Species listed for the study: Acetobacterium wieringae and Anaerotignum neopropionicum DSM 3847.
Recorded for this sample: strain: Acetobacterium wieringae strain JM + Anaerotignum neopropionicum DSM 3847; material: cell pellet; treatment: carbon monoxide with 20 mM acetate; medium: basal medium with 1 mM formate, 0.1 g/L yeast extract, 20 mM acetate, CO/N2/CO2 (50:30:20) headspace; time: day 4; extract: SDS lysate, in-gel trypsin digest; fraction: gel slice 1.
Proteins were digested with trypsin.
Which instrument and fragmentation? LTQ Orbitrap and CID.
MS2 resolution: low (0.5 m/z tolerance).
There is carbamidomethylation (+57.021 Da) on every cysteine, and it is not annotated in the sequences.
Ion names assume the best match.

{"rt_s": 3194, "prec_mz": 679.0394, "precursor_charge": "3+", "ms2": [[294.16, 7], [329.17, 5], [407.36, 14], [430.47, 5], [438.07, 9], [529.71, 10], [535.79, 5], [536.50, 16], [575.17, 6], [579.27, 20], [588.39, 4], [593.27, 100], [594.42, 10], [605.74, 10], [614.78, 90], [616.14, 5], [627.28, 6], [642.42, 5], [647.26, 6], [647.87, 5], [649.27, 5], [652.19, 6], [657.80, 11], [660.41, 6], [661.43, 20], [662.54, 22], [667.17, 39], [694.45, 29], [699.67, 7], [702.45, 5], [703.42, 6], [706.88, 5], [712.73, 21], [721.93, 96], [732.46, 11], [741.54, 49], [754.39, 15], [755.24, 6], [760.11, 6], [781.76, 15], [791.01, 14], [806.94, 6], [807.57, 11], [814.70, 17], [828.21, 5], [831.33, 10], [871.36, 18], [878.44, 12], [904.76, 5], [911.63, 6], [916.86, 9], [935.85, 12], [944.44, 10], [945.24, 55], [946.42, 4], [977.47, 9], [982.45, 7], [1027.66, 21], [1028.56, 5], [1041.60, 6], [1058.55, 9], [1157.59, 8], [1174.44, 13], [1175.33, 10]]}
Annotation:
294.16,y2
407.36,y3
529.71,b11²⁺
536.50,y4
579.27,b12²⁺
593.27,y5
594.42,y5 isotope
614.78,b13²⁺
642.42,a7
647.87,y12²⁺
662.54,b14-H2O²⁺
694.45,y6
721.93,b15²⁺
741.54,b8
791.01,y16²⁺
807.57,y7
878.44,y8
904.76,y18²⁺
945.24,b19²⁺
977.47,y9
1041.60,b11-NH3
1058.55,b11
1157.59,b12
Proposed peptide: QVNISAGAGFIVALTGEIM[Oxidation]K [99%]
Formula: C90H151N23O28S | Mass error: +7.1 ppm | Bond coverage: 12 of 19 | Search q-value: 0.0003 | Observed mass: 2034.096 Da | Order not fixed by the main ion series: Q1-V2, N3-I4, S5-A8, G9-I11